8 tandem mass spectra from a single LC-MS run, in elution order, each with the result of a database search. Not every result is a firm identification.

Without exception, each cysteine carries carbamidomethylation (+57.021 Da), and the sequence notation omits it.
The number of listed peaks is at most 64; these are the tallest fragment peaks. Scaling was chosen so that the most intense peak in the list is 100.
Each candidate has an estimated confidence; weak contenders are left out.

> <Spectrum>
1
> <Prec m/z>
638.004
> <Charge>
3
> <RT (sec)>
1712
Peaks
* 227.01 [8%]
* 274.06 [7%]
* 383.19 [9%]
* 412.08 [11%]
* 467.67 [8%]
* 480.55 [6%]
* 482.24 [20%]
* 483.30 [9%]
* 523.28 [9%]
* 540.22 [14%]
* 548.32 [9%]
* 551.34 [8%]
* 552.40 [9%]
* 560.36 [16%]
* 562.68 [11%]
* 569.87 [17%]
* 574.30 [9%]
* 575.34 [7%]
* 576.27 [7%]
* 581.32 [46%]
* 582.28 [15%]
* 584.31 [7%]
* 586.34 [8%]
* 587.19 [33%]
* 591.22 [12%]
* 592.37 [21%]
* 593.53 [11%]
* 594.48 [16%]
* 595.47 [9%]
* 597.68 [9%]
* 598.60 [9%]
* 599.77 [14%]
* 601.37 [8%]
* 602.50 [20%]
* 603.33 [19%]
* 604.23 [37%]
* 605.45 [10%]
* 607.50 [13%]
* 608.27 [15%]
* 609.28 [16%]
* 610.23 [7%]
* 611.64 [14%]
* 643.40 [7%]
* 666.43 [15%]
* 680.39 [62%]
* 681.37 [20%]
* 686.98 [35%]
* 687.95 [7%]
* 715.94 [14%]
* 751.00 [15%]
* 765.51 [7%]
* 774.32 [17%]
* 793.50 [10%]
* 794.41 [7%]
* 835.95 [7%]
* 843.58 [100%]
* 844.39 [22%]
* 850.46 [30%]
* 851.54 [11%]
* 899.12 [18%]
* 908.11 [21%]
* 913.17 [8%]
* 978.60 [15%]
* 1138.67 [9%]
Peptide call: PEGQKPHCQGIVVVHAR, very strong, 99%
Explained intensity: 58%
Backbone bonds with an ion: 12 of 16
Organism: Trypanosoma cruzi
Assigned peaks: b2 (227.01), y3 (383.19), b4 (412.08), b8^2+ (467.67), y4 (482.24), b5 (540.22), b10-18^2+ (551.34), b10^2+ (560.36), y10^2+ (569.87), y5 (581.32), y5 iso1 (582.28), a6 (609.28), b12^2+ (666.43), y6 (680.39), y6 iso1 (681.37), y12^2+ (686.98), b13^2+ (715.94), y13^2+ (751.00), b14^2+ (765.51), b7 (774.32), y7 (793.50), y15^2+ (843.58), y8 (850.46), y8 iso1 (851.54), y16-18^2+ (899.12), y16^2+ (908.11), y9 (978.60), y10 (1138.67)

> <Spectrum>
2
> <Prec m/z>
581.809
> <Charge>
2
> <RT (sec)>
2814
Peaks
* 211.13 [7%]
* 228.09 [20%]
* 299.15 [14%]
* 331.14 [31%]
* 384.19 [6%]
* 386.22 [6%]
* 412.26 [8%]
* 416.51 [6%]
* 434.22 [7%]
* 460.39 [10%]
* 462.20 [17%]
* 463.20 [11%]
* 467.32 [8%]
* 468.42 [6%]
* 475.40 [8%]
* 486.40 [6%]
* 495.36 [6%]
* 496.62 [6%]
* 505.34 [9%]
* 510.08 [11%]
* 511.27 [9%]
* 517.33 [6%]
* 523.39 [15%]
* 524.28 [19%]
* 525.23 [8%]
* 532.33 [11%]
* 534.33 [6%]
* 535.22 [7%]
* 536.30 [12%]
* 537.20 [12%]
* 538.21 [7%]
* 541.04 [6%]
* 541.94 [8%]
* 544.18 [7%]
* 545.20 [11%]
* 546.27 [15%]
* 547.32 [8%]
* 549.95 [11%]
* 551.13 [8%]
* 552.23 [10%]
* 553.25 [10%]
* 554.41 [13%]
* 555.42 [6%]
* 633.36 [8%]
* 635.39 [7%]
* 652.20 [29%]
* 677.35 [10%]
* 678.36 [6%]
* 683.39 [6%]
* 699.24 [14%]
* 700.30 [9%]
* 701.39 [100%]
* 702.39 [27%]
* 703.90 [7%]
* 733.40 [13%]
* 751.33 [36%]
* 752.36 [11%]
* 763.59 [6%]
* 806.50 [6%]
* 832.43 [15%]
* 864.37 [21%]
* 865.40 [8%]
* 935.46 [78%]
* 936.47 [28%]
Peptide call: VQALVQFDS[Formyl]K, strong, 85%
Explained intensity: 35%
Backbone bonds with an ion: 6 of 9
Organism: Trypanosoma cruzi
Assigned peaks: b2-17 (211.13), b2 (228.09), b3 (299.15), a4 (384.19), b4 (412.26), y4 (524.28), y4 iso1 (525.23), y9^2+ (532.33), y5 (652.20), y6 (751.33), y6 iso1 (752.36), y7 (864.37), y7 iso1 (865.40), y8 (935.46), y8 iso1 (936.47)

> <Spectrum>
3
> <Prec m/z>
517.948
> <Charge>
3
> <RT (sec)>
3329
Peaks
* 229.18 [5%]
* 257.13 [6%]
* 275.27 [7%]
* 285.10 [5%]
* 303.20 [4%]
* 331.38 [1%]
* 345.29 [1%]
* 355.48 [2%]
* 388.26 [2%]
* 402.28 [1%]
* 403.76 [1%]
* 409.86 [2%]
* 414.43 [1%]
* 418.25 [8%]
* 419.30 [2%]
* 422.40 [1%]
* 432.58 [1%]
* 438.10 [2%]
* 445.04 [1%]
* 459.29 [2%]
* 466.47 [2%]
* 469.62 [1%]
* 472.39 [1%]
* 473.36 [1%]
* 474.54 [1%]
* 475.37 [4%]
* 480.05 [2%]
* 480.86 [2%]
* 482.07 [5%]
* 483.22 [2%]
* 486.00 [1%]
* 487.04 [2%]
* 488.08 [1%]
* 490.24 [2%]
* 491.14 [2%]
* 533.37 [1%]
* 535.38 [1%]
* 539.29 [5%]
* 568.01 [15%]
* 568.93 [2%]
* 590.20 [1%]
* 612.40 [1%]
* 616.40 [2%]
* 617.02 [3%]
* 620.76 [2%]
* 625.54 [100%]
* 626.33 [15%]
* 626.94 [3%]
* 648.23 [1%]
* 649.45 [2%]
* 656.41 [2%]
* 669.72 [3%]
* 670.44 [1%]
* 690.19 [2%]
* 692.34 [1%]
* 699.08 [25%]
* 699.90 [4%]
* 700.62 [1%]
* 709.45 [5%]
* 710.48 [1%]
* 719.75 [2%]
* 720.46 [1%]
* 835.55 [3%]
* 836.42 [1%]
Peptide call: [Acetyl]-LFDDGPRPPIVQR, strong, 85%
Explained intensity: 58%
Backbone bonds with an ion: 4 of 12
Organism: Trypanosoma cruzi
Assigned peaks: a2 (275.27), b3 (418.25), b3 iso1 (419.30), y12^3+ (466.47), y8^2+ (482.07), y10^2+ (568.01), y11^2+ or b11^2+ (625.54), y12^2+ (699.08), y6 (709.45), y6 iso1 (710.48)

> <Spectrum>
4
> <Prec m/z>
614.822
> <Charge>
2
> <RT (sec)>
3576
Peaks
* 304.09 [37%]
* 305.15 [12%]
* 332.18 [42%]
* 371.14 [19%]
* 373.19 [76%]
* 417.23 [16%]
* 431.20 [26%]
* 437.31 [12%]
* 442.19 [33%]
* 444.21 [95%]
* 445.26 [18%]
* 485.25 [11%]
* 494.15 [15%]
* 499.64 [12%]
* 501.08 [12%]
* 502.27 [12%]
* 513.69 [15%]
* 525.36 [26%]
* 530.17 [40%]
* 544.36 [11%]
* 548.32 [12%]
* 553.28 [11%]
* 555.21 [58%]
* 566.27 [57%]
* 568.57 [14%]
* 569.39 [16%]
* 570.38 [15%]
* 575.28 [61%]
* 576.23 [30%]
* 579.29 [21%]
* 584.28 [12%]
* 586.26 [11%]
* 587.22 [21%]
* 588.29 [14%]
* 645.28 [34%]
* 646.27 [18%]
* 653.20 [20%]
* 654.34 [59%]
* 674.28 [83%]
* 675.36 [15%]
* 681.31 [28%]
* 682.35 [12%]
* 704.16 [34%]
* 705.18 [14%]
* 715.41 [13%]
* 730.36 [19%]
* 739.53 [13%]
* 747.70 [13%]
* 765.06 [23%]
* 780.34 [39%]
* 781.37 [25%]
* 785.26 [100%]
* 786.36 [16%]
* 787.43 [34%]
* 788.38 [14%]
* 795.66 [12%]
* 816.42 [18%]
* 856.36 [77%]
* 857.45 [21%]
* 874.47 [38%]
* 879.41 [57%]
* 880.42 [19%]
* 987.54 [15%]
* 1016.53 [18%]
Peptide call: [Formyl]-SSPAALVMAPTR, moderate, 75%; or S[Formyl]SPAALVMAPTR, very weak, 5%; or SS[Formyl]PAALVMAPTR, very weak, 5%
The peaks do not settle the modification site.
Organism: Trypanosoma cruzi
Assigned peaks (first sequence): b4 (371.14), y3 (373.19), b5 (442.19), y4 (444.21), y4 iso1 (445.26), b6 (555.21), y5 (575.28), y5 iso1 (576.23), b7 (654.34), y6 (674.28), y6 iso1 (675.36), b8 (785.26), b8 iso1 (786.36), y7 (787.43), y7 iso1 (788.38), b9 (856.36), b9 iso1 (857.45)

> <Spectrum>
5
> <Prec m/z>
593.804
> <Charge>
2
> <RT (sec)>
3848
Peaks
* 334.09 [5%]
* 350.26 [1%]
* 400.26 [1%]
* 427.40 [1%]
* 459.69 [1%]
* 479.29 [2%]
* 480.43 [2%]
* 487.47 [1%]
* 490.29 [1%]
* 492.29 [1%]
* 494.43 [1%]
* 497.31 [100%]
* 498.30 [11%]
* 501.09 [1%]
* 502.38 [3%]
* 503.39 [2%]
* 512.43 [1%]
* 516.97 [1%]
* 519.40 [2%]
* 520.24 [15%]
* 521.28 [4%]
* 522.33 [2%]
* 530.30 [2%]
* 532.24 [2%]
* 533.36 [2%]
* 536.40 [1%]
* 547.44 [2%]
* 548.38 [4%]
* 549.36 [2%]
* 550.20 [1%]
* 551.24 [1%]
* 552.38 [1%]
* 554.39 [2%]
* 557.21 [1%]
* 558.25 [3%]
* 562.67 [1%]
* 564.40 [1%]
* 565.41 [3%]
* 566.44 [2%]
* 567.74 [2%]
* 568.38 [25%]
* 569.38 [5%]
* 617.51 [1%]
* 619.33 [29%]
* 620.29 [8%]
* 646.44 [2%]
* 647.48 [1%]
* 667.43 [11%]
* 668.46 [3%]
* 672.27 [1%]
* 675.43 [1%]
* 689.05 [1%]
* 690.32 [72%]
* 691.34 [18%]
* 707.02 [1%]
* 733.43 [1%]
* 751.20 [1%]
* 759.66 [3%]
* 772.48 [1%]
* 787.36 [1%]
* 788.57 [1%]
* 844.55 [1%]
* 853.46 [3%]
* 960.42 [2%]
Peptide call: [Formyl]-SAFWVAPPQR, moderate, 80%; or S[Formyl]AFWVAPPQR, very weak, 10%
The peaks do not settle the modification site.
Organism: Trypanosoma cruzi
Assigned peaks (first sequence): b3 (334.09), y4-18 (479.29), y4 (497.31), y4 iso1 (498.30), b4-18 (502.38), b4 (520.24), b4 iso1 (521.28), y5 (568.38), y5 iso1 (569.38), b5 (619.33), b5 iso1 (620.29), y6 (667.43), y6 iso1 (668.46), b6 (690.32), b6 iso1 (691.34), y7 (853.46)

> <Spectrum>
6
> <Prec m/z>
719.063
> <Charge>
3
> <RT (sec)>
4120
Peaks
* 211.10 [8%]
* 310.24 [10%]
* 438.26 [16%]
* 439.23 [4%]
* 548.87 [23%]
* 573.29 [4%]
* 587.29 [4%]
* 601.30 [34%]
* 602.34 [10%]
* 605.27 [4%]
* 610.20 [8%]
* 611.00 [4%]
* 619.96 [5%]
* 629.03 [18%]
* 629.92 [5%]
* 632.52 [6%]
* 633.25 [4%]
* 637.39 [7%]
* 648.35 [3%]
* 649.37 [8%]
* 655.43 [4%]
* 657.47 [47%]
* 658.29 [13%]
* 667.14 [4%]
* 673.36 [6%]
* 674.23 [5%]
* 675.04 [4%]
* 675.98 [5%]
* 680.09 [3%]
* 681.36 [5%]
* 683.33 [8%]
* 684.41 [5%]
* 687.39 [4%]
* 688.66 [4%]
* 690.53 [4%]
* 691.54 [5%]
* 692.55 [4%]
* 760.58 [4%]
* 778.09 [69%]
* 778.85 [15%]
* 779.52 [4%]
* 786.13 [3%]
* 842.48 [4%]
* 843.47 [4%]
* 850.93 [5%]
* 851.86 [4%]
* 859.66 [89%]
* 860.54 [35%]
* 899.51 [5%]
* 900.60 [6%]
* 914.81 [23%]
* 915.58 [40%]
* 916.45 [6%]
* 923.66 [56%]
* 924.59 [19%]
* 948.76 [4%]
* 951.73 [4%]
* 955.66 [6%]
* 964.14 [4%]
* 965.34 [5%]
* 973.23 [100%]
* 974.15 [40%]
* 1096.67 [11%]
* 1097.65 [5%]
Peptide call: [Delta:H(2)C(2)]-LAVQYLQGCPFHGATLLLK, strong, 85%
Explained intensity: 60%
Backbone bonds with an ion: 7 of 18
Organism: Trypanosoma cruzi
Assigned peaks: b2 (211.10), b3 (310.24), b4 (438.26), b4 iso1 (439.23), y10^2+ (548.87), b5 (601.30), b5 iso1 (602.34), y11^2+ (629.03), y12^2+ (657.47), y14^2+ (778.09), b7 (842.48), y15^2+ (859.66), b8 (899.51), y16-18^2+ or y16-17^2+ (914.81), y16^2+ (923.66), y17^2+ (973.23), y10 (1096.67), y10 iso1 (1097.65)

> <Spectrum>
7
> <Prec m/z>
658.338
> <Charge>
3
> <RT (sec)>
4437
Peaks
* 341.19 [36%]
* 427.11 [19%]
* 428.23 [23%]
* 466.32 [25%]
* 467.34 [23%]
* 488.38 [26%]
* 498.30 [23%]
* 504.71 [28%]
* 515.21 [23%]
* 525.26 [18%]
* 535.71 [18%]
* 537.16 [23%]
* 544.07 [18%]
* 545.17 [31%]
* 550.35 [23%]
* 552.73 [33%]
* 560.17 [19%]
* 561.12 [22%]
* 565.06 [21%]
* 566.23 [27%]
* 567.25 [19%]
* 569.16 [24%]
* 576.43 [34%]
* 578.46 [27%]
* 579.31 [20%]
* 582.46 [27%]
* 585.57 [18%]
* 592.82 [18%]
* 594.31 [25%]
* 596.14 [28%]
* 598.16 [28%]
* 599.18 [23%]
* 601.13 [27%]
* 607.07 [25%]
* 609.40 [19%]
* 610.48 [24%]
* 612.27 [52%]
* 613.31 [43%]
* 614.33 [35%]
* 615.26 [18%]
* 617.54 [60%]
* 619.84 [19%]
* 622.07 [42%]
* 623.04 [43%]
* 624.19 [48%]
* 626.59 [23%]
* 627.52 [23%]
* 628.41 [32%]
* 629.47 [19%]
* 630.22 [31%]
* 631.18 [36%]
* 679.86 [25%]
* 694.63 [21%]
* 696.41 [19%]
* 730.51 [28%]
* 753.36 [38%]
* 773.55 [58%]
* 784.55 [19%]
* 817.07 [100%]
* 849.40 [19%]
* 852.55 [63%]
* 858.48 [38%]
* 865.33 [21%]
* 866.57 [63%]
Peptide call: [Formyl]-GLAASPGAAVGQIVFDADSAK, weak, 40%
Assigned peaks: b4 (341.19), b5 (428.23), b12^2+ (504.71), b6 (525.26), y14^2+ or a9 (696.41), y7 (753.36), y16^2+ (773.55), y17^2+ (817.07), y8 or y18^2+ (852.55)

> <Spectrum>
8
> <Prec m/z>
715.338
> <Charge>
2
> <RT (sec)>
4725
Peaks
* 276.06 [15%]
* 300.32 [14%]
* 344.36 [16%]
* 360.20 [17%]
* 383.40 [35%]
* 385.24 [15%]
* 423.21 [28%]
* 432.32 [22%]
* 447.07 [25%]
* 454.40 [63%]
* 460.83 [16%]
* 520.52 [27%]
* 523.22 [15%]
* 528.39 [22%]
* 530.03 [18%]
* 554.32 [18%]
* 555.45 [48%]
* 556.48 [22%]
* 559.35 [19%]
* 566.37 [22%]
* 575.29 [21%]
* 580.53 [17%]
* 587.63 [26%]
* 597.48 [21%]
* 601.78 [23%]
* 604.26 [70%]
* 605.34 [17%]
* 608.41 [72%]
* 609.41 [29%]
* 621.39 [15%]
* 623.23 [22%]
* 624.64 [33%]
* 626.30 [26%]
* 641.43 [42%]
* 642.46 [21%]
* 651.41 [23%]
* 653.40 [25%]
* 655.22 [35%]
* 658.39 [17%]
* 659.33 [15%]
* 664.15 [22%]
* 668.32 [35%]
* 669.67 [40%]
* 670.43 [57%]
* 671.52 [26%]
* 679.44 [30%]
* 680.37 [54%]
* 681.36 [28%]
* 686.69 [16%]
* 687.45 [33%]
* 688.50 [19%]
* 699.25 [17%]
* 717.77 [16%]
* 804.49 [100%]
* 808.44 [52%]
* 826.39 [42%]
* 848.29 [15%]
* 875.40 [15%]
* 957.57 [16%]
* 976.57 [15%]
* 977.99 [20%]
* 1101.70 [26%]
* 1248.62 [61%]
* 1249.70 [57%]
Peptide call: [Formyl]-GLLAATASLCDFY, strong, 85%
Explained intensity: 38%
Backbone bonds with an ion: 7 of 12
Organism: Trypanosoma cruzi
Assigned peaks: b4 (383.40), b5 (454.40), b6 (555.45), b6 iso1 (556.48), y4 (604.26), y4 iso1 (605.34), b7-18 (608.41), b7-18 iso1 (609.41), b7 (626.30), y6 (804.49), b9 (826.39), y7 (875.40), y8 (976.57), b11 (1101.70), b12 (1248.62), b12 iso1 (1249.70)

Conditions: The sample is from Trypanosoma cruzi Dm28c. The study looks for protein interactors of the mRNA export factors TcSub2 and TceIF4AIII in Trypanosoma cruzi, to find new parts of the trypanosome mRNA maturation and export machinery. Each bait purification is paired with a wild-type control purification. Affinity-purified proteins were run into 4–12% NuPAGE gel, silver-stained, excised and digested in-gel with trypsin; peptides were analysed by nano LC-MS/MS on C18 with an Orbitrap (data-dependent CID). The sample: strain: Dm28c; treatment: pull-down bait TcSub2. Digested with trypsin. Note that the instrument was LTQ Orbitrap XL ETD. Fragment m/z values are accurate only to about 0.5.